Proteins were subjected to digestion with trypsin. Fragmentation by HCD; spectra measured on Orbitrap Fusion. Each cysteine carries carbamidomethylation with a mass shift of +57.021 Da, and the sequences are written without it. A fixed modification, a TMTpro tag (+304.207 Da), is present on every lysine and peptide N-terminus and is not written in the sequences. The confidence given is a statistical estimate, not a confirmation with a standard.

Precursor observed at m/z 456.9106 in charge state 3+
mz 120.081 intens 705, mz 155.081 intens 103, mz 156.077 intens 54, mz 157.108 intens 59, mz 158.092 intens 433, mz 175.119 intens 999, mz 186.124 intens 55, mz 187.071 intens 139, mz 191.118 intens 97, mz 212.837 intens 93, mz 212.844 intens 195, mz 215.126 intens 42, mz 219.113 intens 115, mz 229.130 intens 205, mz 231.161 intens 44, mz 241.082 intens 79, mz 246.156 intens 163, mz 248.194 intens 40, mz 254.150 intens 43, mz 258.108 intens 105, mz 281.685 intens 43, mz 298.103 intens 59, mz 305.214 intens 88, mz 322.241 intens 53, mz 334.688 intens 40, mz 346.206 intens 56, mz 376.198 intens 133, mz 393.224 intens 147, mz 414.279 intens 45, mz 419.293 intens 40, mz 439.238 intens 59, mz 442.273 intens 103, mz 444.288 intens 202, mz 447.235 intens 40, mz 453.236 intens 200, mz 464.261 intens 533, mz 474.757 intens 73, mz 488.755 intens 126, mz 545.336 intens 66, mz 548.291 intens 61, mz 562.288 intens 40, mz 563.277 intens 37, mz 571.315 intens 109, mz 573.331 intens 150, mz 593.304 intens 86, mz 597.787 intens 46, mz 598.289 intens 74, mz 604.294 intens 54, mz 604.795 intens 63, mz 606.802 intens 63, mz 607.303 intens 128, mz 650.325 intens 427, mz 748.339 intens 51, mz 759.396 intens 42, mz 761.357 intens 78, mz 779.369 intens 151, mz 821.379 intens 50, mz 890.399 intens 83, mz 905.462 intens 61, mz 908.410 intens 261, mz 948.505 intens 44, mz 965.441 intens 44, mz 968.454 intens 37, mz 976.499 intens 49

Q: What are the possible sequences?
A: REEGEAFAR
Probability: 99%
Other candidates: none found

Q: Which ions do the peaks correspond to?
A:
| m/z | ion |
|---|---|
| 120.081 | immonium F |
| 157.108 | y1-18 |
| 158.092 | y1-17 |
| 175.119 | y1 |
| 187.071 | int(EG) |
| 191.118 | int(AF-28) |
| 219.113 | int(AF) |
| 229.130 | y2-17 |
| 231.161 | b1(2+) |
| 246.156 | y2 |
| 258.108 | int(GEA) |
| 305.214 | tag ion |
| 376.198 | y3-17 |
| 393.224 | y3 |
| 447.235 | y4-17 |
| 453.236 | b5(2+) |
| 464.261 | y4 |
| 488.755 | b6(2+) |
| 562.288 | b7(2+) |
| 573.331 | b2-17 |
| 593.304 | y5 |
| 650.325 | y6 |
| 759.396 | b4-17 |
| 761.357 | y7-18 |
| 779.369 | y7 |
| 890.399 | y8-18 |
| 905.462 | b5 |
| 908.410 | y8 |
| 948.505 | a6 |
| 976.499 | b6 |